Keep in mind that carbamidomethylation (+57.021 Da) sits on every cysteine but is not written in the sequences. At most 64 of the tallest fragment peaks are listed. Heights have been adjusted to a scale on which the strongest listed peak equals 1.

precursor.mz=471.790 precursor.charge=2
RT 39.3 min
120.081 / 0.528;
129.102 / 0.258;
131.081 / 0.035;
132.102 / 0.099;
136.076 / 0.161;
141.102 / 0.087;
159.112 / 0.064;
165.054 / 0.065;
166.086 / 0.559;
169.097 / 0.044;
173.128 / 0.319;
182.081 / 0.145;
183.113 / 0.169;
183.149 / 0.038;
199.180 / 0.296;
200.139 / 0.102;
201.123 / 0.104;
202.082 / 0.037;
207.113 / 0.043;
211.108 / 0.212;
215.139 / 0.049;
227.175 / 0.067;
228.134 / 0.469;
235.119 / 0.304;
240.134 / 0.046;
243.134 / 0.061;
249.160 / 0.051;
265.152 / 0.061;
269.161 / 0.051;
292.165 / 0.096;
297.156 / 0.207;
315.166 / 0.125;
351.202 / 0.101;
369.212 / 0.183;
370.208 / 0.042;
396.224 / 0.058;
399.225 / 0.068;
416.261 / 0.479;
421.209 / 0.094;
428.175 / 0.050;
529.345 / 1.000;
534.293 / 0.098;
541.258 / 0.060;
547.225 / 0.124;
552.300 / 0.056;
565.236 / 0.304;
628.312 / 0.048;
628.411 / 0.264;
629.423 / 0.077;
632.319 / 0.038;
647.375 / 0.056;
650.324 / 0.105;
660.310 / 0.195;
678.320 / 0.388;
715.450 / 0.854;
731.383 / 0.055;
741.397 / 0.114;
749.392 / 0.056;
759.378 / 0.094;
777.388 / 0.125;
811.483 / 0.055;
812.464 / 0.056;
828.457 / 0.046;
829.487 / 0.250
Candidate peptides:
1) LNSVIGRAL, probability 0.99
Formula: C41H75N13O12 | Theoretical neutral mass: 941.5658 Da | Intensity explained: 40% | Backbone bonds with an ion: 6 of 8 | Source protein: ATP-dependent RNA helicase DHX30 (DHX30, Q7L2E3) | Protein positions: 57-65 | Neutral mass: 941.565 Da | Order taken from the database: G6-A8
Peak annotations:
132.10 → y1
416.26 → y4
529.35 → y5
628.41 → y6
715.45 → y7
829.49 → y8
228.13 → b2
315.17 → b3
811.48 → b8
812.46 → y8-NH3
211.11 → b2-NH3
297.16 → b3-H2O
396.22 → b4-H2O
200.14 → a2
202.08 → NS internal

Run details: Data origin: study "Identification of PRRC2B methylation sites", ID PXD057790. The biological source of the sample is Homo sapiens. Sample conditions: strain: HEK 293T; extract: chymotrypsin digest. The protein sample was treated with chymotrypsin for digestion. The spectra come from Q Exactive, and fragmentation was by HCD.